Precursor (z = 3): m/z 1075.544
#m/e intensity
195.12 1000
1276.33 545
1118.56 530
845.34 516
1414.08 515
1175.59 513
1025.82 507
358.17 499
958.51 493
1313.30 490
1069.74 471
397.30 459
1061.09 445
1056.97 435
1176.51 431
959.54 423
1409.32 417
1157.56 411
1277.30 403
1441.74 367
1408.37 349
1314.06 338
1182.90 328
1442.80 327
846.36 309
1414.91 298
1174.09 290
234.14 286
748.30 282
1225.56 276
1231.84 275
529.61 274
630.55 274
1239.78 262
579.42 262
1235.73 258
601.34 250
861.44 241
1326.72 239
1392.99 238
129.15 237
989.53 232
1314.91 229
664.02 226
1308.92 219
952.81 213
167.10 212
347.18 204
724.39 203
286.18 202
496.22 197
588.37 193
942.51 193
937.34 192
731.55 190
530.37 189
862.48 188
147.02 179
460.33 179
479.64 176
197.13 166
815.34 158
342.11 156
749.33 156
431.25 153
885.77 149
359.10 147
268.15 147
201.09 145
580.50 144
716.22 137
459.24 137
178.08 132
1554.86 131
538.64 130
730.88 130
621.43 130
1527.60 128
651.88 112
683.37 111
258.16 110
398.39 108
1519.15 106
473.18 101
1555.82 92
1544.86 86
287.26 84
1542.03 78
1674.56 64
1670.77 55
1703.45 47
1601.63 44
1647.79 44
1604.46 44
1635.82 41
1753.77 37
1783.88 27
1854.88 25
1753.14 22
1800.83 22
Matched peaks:
195.12	b2
1118.56	y20(2+)
1175.59	b10
1025.82	y18(2+)
1069.74	prec-H2O(3+)
1176.51	b10 iso1
1157.56	b10-H2O
1441.74	y12
1182.90	y21(2+)
748.30	b6
1225.56	y10
579.42	y4-H2O or b10-H2O(2+)
601.34	b5
861.44	b7
1326.72	y11
129.15	y1-H2O
989.53	b8
664.02	y11(2+)
167.10	a2
286.18	y2-NH3
588.37	b10(2+)
147.02	y1
342.11	b3
749.33	b6 iso1
431.25	b7(2+)
1554.86	y13
651.88	y17(3+)
473.18	b4
1555.82	y13 iso1
1670.77	b15
1635.82	y14-H2O
1783.88	b16
Suggested sequence: HGFMQFIQSVPVAEVLDTEGSIQNFFRK
Confidence in the match: 0.98
Runners-up: none found
Bonds covered: 14 of 27
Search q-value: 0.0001
Neutral mass: 3223.610 Da
Residues the ladder does not order: H1-G2, S9-V10, V12-V15, E19-R27

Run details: Species of origin: Mus musculus. Sample details: strain: Swiss; material: brain synaptic membrane fraction; time: postnatal day 15. Digest: trypsin. For these measurements the instrument was Orbitrap Fusion and fragmentation was done by HCD. Low-resolution MS/MS; allow 0.5 m/z on fragment masses.